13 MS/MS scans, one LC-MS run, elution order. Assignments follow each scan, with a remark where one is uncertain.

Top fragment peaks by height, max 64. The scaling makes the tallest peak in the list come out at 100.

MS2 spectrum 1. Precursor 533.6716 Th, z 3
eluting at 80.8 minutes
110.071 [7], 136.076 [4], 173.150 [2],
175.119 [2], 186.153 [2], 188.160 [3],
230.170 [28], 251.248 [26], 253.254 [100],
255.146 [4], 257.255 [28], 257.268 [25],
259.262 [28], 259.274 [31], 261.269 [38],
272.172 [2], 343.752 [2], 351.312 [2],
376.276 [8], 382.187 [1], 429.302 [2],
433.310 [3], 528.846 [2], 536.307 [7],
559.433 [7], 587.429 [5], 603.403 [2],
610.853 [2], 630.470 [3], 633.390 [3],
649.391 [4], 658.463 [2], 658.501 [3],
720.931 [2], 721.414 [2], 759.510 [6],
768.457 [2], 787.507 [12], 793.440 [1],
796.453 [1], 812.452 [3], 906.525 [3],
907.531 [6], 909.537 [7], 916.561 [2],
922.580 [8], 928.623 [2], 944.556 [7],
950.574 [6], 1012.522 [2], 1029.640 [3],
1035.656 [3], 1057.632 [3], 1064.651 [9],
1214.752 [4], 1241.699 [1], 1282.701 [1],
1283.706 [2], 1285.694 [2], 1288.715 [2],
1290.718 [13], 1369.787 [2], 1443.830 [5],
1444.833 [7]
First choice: (+229.16)-K(+229.16)VIEQTGIPR
Confidence in the match: 0.90
Modified residues: a TMT 6/10/11-plex tag on the N-terminus and a TMT 6/10/11-plex tag on K1; Chemical formula: C66[13C]8H129N17[15N]2O19; Precursor error: +0.5 ppm
What each peak is: 175.119 is y1, 230.170 is whole tag, 255.146 is y2-NH3, 272.172 is y2, 343.752 is b2 2+, 528.846 is b5 2+, 559.433 is a1, 587.429 is b1, 658.501 is a2, 928.623 is b4, 1214.752 is b7

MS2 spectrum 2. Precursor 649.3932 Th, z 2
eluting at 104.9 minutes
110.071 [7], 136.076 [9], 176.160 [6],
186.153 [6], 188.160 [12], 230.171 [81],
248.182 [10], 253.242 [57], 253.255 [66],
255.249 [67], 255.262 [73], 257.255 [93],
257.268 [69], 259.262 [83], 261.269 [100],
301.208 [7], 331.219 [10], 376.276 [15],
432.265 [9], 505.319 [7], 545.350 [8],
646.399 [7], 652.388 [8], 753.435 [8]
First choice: (+229.16)-TTLTFEK(+229.16)
Confidence in the match: 0.90
Modified residues: a TMT 6/10/11-plex tag on the N-terminus and a TMT 6/10/11-plex tag on K7; Chemical formula: C54[13C]8H102N10[15N]2O17; Precursor error: +1.8 ppm
What each peak is: 230.171 is whole tag, 331.219 is b1, 376.276 is y1, 432.265 is b2, 505.319 is y2, 545.350 is b3, 646.399 is b4, 652.388 is y3, 753.435 is y4

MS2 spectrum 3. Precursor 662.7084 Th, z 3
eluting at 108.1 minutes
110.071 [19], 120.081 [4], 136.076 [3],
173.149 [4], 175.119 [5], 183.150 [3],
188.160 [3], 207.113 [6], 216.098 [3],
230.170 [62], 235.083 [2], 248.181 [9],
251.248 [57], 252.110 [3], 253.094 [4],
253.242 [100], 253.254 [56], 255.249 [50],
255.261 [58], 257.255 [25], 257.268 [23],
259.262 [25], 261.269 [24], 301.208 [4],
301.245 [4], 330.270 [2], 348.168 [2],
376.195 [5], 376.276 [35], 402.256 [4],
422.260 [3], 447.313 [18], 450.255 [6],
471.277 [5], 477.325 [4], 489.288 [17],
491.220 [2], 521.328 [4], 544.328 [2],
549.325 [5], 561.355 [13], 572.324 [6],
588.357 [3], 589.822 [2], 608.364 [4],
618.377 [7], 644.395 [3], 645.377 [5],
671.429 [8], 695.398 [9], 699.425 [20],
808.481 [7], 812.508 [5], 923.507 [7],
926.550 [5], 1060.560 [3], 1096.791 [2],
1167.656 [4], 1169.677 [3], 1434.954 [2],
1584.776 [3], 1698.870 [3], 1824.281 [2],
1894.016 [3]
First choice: (+229.16)-ATSPLLNHDLSMTK(+229.16)
Confidence in the match: 0.99
Modified residues: a TMT 6/10/11-plex tag on the N-terminus and a TMT 6/10/11-plex tag on K14; Chemical formula: C81[13C]8H150N20[15N]2O26S; Precursor error: +0.6 ppm
What each peak is: 110.071 is immonium H, 230.170 is whole tag, 301.208 is b1, 376.276 is y1, 402.256 is b2, 471.277 is b3-H2O, 477.325 is y2, 489.288 is b3, 589.822 is b9 2+, 608.364 is y3, 671.429 is a5, 695.398 is y4, 699.425 is b5, 808.481 is y5, 812.508 is b6, 923.507 is y6, 926.550 is b7, 1060.560 is y7

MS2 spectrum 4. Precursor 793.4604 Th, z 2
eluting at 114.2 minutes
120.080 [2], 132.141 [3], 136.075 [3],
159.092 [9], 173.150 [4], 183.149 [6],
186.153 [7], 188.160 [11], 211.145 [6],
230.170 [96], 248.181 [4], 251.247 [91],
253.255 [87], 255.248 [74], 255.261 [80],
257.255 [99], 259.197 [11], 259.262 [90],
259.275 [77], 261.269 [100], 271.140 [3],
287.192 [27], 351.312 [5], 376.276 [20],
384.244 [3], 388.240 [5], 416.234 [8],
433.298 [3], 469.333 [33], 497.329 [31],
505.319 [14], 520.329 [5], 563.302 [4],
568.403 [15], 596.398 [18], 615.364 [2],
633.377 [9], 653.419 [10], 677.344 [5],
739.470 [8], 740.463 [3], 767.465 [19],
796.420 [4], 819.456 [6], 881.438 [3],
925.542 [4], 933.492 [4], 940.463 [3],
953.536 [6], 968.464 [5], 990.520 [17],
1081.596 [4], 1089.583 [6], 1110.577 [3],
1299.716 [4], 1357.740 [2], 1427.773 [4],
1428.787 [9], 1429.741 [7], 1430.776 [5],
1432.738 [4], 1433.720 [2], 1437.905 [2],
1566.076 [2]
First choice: (+229.16)-GPLVGNWQEK(+229.16)
Confidence in the match: 0.99
Modified residues: a TMT 6/10/11-plex tag on the N-terminus and a TMT 6/10/11-plex tag on K10; Chemical formula: C67[13C]8H118N16[15N]2O19; Precursor error: +2.1 ppm
What each peak is: 159.092 is immonium W, 230.170 is whole tag, 259.197 is a1, 271.140 is internal VGN, 287.192 is b1, 376.276 is y1, 384.244 is b2, 469.333 is a3, 497.329 is b3, 505.319 is y2, 568.403 is a4, 596.398 is b4, 615.364 is y3-H2O, 633.377 is y3, 653.419 is b5, 739.470 is a6, 767.465 is b6, 819.456 is y4, 925.542 is a7, 933.492 is y5, 953.536 is b7, 990.520 is y6, 1081.596 is b8, 1089.583 is y7, 1299.716 is y9

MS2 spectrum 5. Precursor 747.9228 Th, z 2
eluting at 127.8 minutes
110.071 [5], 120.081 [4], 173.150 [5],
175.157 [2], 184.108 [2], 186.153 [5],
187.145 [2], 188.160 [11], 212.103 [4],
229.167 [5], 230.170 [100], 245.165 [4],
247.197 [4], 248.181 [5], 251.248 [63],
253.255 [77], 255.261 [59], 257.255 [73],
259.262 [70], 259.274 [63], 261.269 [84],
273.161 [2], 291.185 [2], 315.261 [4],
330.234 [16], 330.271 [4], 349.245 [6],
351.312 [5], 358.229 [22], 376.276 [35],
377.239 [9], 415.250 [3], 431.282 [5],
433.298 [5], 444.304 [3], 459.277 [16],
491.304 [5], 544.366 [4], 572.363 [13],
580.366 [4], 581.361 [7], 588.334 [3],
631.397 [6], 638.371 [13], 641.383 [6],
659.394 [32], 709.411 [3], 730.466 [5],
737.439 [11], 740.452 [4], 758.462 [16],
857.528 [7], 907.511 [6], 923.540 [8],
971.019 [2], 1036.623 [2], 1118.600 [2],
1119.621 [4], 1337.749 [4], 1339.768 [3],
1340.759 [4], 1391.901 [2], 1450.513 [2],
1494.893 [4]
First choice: (+229.16)-FPNPTEFGK(+229.16)
Confidence in the match: 0.90
Modified residues: a TMT 6/10/11-plex tag on the N-terminus and a TMT 6/10/11-plex tag on K9; Chemical formula: C65[13C]8H109N13[15N]2O18; Precursor error: +1.8 ppm
What each peak is: 120.081 is immonium F, 230.170 is whole tag, 349.245 is a1, 376.276 is y1, 377.239 is b1, 433.298 is y2, 580.366 is y3, 588.334 is b3, 709.411 is y4, 907.511 is y6, 1118.600 is y8
Probable second peptide in the scan: (+229.16)-QTLSVVFDK(+229.16)/2 at m/z 747.95, with 459.277 is b2, 491.304 is y2, 572.363 is b3, 638.371 is y3, 659.394 is b4, 737.439 is y4, 758.462 is b5, 857.528 is b6, 923.540 is y6, 1036.623 is y7, 1119.621 is b8

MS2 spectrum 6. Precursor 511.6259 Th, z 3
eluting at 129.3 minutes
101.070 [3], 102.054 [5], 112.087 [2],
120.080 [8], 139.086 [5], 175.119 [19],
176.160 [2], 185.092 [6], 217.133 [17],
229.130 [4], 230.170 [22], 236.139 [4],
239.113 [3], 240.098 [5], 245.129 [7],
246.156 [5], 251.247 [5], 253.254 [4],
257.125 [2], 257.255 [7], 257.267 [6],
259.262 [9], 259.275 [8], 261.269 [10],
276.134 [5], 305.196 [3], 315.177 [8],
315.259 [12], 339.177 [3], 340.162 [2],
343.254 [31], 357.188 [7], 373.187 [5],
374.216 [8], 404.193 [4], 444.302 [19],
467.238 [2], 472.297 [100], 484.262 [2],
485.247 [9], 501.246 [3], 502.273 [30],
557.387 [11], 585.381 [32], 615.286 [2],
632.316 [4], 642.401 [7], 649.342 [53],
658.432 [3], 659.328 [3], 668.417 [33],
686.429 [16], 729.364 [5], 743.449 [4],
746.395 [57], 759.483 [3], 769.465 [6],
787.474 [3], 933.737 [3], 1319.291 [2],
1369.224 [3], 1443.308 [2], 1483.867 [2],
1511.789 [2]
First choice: (+229.16)-LELTTPFQQAR
Confidence in the match: 0.99
Modified residues: a TMT 6/10/11-plex tag on the N-terminus; Chemical formula: C66[13C]4H114N17[15N]O20; Precursor error: -0.2 ppm
What each peak is: 101.070 is immonium Q, 102.054 is immonium E, 112.087 is immonium R-NH3, 120.080 is immonium F, 175.119 is y1, 217.133 is internal PF-CO, 229.130 is y2-NH3, 230.170 is whole tag, 245.129 is internal PF, 246.156 is y2, 257.125 is internal QQ, 276.134 is internal FQ, 315.259 is a1, 343.254 is b1, 357.188 is y3-NH3, 373.187 is internal PFQ, 374.216 is y3, 404.193 is internal FQQ, 444.302 is a2, 472.297 is b2, 484.262 is y4-H2O, 485.247 is y4-NH3, 501.246 is internal PFQQ, 502.273 is y4, 557.387 is a3, 585.381 is b3, 632.316 is y5-NH3, 649.342 is y5, 658.432 is a4, 668.417 is b4-H2O, 686.429 is b4, 729.364 is y6-NH3, 746.395 is y6, 759.483 is a5, 769.465 is b5-H2O, 787.474 is b5

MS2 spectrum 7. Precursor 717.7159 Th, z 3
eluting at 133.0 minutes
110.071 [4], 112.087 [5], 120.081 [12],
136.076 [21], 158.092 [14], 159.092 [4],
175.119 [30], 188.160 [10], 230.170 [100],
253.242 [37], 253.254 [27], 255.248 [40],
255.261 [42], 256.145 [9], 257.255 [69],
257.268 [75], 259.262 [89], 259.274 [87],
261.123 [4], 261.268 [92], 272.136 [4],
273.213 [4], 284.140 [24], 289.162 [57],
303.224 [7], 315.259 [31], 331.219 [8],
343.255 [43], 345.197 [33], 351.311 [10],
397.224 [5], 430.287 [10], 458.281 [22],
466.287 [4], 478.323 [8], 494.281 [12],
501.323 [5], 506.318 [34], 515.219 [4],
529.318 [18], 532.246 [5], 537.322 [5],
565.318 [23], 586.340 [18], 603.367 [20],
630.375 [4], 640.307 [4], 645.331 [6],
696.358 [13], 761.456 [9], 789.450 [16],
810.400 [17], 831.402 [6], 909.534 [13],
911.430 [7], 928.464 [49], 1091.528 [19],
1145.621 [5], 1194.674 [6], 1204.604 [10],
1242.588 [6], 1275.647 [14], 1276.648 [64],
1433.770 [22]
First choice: (+229.16)-TYAMNFGLDYVK(+229.16)DR
Confidence in the match: 0.90
Modified residues: a TMT 6/10/11-plex tag on the N-terminus and a TMT 6/10/11-plex tag on K12; Chemical formula: C92[13C]8H153N21[15N]2O27S; Precursor error: +1.1 ppm
What each peak is: 112.087 is immonium R-NH3, 120.081 is immonium F, 136.076 is immonium Y, 158.092 is y1-NH3, 175.119 is y1, 230.170 is whole tag, 272.136 is y2-H2O, 303.224 is a1, 331.219 is b1, 466.287 is a2, 494.281 is b2, 537.322 is a3, 565.318 is b3, 630.375 is y3-NH3, 696.358 is b4, 810.400 is b5, 909.534 is y5, 1194.674 is y8

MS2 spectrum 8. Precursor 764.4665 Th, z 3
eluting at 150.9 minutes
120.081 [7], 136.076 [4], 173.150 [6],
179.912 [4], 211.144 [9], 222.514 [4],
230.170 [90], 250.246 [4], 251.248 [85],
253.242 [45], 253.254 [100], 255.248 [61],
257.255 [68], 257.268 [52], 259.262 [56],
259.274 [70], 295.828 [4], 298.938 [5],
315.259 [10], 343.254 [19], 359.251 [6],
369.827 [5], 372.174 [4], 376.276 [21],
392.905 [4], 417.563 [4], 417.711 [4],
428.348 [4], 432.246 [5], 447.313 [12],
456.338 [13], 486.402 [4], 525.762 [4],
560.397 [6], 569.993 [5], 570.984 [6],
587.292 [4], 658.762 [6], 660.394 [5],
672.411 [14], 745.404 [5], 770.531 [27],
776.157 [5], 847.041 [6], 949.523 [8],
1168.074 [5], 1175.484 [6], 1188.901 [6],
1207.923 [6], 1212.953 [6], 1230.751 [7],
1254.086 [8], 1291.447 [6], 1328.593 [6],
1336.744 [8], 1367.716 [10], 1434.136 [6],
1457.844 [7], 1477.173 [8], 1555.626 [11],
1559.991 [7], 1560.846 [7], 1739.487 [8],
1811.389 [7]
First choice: (+229.16)-LLSEFESK(+229.16)EPLIAK(+229.16)
Confidence in the match: 0.90
Modified residues: a TMT 6/10/11-plex tag on the N-terminus, a TMT 6/10/11-plex tag on K8 and a TMT 6/10/11-plex tag on K14; Chemical formula: C98[13C]12H182N19[15N]3O29; Precursor error: +0.9 ppm
What each peak is: 120.081 is immonium F, 230.170 is whole tag, 315.259 is a1, 343.254 is b1, 359.251 is y1-NH3, 376.276 is y1, 447.313 is y2, 456.338 is b2, 560.397 is y3, 672.411 is b4, 770.531 is y5

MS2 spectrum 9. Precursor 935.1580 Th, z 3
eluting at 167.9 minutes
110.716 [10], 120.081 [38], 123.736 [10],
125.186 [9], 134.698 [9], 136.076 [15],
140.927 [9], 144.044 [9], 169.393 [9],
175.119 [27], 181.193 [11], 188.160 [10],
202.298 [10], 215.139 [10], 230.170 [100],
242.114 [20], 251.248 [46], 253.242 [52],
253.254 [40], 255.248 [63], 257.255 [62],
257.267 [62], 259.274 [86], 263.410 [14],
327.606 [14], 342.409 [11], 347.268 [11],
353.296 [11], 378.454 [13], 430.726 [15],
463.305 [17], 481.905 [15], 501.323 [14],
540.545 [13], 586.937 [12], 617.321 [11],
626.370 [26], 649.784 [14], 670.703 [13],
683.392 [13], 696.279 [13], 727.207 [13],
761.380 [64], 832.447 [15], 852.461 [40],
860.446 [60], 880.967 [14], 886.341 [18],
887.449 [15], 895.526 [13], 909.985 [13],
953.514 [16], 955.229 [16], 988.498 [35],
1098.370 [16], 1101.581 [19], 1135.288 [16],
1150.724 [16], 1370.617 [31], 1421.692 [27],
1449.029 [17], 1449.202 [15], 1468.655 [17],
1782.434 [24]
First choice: (+229.16)-SWNSGVQLTFSTLAETPEYSK(+229.16)
Confidence in the match: 0.90
Modified residues: a TMT 6/10/11-plex tag on the N-terminus and a TMT 6/10/11-plex tag on K21; Chemical formula: C121[13C]8H197N27[15N]2O40; Precursor error: +1.4 ppm
What each peak is: 120.081 is immonium F, 136.076 is immonium Y, 230.170 is whole tag, 463.305 is y2, 617.321 is b3, 626.370 is y3, 761.380 is b5, 832.447 is a6, 852.461 is y5, 860.446 is b6, 953.514 is y6, 988.498 is b7, 1101.581 is b8

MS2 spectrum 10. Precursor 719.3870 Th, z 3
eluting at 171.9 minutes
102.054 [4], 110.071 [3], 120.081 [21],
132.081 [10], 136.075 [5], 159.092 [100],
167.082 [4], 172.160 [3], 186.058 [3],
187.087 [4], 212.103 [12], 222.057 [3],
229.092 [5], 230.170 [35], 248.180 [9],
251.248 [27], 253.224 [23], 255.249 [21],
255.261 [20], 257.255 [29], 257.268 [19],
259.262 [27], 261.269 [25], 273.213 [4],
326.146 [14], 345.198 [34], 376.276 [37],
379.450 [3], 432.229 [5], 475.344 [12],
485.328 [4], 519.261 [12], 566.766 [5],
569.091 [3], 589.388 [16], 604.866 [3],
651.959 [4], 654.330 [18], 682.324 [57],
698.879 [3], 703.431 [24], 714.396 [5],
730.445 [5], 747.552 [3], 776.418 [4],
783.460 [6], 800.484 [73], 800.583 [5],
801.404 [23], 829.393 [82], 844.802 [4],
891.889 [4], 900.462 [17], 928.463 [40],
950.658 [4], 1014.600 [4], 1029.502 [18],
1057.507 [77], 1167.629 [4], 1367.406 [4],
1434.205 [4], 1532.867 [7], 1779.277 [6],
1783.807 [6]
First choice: unassigned

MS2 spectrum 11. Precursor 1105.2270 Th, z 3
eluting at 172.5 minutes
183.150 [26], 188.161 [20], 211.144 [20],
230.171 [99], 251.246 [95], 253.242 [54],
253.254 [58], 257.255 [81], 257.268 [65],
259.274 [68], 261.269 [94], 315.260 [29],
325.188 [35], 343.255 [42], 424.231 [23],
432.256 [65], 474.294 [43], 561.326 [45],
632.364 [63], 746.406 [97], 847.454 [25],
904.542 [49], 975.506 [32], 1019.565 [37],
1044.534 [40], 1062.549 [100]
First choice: (+229.16)-LMSANTQSIPINIEC(+57.02)FMDDK(+229.16)DVTGR
Confidence in the match: 0.90
Modified residues: a TMT 6/10/11-plex tag on the N-terminus, carbamidomethylation on C15 and a TMT 6/10/11-plex tag on K20; Chemical formula: C135[13C]8H235N35[15N]2O46S3; Precursor error: +1.0 ppm
What each peak is: 183.150 is internal IP-CO, 211.144 is internal IP, 230.171 is whole tag, 315.260 is a1, 325.188 is internal PIN, 343.255 is b1, 432.256 is y4, 474.294 is b2, 561.326 is b3, 632.364 is b4, 746.406 is b5, 847.454 is b6, 904.542 is y6, 975.506 is b7, 1019.565 is y7, 1044.534 is b8-H2O, 1062.549 is b8

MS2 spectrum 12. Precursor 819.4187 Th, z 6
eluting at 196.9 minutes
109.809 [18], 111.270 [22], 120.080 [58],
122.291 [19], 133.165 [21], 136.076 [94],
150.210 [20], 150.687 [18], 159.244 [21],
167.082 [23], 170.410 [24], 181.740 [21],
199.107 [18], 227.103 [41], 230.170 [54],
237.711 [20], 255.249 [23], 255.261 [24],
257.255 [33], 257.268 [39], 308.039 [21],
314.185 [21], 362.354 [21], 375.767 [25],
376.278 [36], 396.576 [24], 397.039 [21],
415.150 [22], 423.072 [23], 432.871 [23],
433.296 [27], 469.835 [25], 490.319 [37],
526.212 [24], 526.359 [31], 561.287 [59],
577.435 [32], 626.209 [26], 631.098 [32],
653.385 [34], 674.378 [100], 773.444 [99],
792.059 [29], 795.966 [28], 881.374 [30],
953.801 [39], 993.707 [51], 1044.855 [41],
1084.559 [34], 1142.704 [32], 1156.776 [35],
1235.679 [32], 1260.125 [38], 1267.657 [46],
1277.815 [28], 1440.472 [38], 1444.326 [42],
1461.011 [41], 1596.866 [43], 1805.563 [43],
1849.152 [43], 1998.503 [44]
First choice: (+229.16)-EMALVYFPSPEIDIDRPAMYPFTPEVQPEASPSPLNYGGK(+229.16)
Confidence in the match: 0.60
Other contenders: something else (0.40)
What each peak is: 120.080 is immonium F, 136.076 is immonium Y, 230.170 is whole tag, 376.278 is y1, 433.296 is y2, 490.319 is y3, 561.287 is b3, 653.385 is y4, 674.378 is b4, 773.444 is b5, 1267.657 is b9

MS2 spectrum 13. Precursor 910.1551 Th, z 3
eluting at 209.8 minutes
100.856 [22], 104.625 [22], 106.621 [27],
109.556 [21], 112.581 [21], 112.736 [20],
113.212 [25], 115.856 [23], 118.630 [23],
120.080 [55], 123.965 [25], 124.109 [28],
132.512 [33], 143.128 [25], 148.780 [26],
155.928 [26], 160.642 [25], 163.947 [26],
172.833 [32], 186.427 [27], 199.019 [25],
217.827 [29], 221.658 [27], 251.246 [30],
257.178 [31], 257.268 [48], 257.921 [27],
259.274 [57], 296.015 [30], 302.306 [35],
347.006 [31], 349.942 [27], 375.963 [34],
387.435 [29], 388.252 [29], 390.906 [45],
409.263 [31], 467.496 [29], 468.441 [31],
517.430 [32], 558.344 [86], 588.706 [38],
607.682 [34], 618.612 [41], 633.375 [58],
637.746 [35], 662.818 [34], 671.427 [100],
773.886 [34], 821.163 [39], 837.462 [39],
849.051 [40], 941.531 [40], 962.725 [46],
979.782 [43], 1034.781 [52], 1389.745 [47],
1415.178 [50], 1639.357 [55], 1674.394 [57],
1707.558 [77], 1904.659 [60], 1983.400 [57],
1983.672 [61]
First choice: (+229.16)-VTQIISDTFDQVVSEGFEQK(+229.16)
Confidence in the match: 0.60
Other contenders: something else (0.40)
What each peak is: 120.080 is immonium F, 558.344 is b3, 633.375 is y3, 671.427 is b4, 837.462 is y5

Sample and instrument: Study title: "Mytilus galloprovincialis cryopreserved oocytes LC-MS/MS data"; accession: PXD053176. Sample source (organism): Mytilus galloprovincialis. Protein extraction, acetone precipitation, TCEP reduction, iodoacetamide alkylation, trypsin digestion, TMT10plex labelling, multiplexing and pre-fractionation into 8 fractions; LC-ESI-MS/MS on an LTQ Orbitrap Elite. The sample: material: oocytes; multiplexed conditions: seawater control, DMSO 1.5 M, ethylene glycol 1.5 M, each cryoprotectant with flash freezing or monitored slow freezing; fraction: 6. enzyme=trypsin. Acquisition instrument: LTQ Orbitrap Elite.